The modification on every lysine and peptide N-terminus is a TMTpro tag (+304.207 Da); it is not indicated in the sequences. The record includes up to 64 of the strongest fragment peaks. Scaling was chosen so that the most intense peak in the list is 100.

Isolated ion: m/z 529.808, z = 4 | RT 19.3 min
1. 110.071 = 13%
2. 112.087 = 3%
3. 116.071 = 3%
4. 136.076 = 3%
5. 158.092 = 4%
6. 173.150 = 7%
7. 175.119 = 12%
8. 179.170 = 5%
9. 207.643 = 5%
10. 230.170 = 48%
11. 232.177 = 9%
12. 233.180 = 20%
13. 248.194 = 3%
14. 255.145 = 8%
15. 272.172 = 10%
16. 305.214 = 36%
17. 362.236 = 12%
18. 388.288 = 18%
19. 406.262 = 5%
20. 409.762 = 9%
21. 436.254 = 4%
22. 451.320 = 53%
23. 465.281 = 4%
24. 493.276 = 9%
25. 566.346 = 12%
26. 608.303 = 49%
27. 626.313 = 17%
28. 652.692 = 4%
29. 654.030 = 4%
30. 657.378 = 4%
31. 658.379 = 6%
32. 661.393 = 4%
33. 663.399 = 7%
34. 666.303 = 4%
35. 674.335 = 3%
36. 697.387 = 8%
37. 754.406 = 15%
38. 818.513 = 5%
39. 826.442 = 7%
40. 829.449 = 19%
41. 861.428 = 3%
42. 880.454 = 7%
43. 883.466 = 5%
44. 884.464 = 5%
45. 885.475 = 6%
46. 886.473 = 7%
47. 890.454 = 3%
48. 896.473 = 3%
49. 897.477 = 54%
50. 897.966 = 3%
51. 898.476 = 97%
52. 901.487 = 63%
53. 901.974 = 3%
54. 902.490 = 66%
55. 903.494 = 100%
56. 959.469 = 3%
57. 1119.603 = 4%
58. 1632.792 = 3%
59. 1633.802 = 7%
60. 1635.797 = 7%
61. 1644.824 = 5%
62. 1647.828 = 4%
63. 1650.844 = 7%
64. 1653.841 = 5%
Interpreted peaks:
175.119: y1 +R
272.172: y2 +P
818.513: y4 +NK
409.762: y4++
436.254: b1 +M
158.092: y1-NH3
255.145: y2-NH3
112.087: imm. R-NH3
305.214: cleaved tag
Candidate: MKEGENNKPR isolated at M+1
Est. probability: 40%
Alternative assignments: MKEGEN[Deamidated]NKPR (20%)
The extra dalton could be deamidation or an isotope peak.
Measured neutral mass: 2115.203 Da (M+1 peak)

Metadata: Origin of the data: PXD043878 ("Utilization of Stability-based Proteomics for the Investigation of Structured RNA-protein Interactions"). The sample is from Homo sapiens. Experimental condition: strain: LNCaP; material: nuclear lysate. Digestion enzyme: trypsin. Tandem mass spectra were obtained on Orbitrap Exploris 480 by means of HCD fragmentation.